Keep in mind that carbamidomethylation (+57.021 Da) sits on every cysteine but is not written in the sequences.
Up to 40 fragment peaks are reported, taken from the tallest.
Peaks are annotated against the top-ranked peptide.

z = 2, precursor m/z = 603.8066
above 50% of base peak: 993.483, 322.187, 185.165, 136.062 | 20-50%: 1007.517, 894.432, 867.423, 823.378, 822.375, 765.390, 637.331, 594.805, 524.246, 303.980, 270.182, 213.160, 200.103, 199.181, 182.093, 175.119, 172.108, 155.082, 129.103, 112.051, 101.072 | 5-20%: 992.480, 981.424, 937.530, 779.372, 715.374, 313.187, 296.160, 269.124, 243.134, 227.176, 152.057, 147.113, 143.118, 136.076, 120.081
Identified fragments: 175.119 is y1+ +R; 322.187 is y2+ +F; 524.246 is y4+ +SD; 637.331 is y5+ +I; 765.390 is y6+ +Q; 894.432 is y7+ +E; 1007.517 is y8+ +L; 200.103 is b2+ +QA; 313.187 is b3+ +L; 182.093 is b2-H2O+; 296.160 is b3-NH3+; 867.423 is b8-H2O+; 101.072 is a1+; 172.108 is a2+; 594.805 is p-H2O++; 243.134 is LE internal; 120.081 is immonium F
ID: QALEQISDFR, very likely, 90%
Calculated mass: 1205.6041 Da
Matched intensity: 47%
Bond coverage: 7 of 9
Source protein: Glutamate receptor ionotropic, delta-2 (Grid2, Q61625)
Organism: Mus musculus
Precursor neutral mass: 1205.599 Da
Residues whose order the peaks leave open: Q1-A2, S7-D8

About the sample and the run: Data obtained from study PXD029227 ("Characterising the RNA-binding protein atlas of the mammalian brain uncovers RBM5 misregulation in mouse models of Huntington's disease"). The sample comes from Mus musculus. The sample: material: brain hemisphere dissociated cells; genotype: wild type (R6/2 littermate); treatment: UV cross-linked (254 nm); extract: oligo(dT) pull-down of RNA-bound peptides; method: Q Exactive HF, C18 nanoLC, DDA. The peptides come from proteins digested with trypsin. Fragmentation mode: HCD.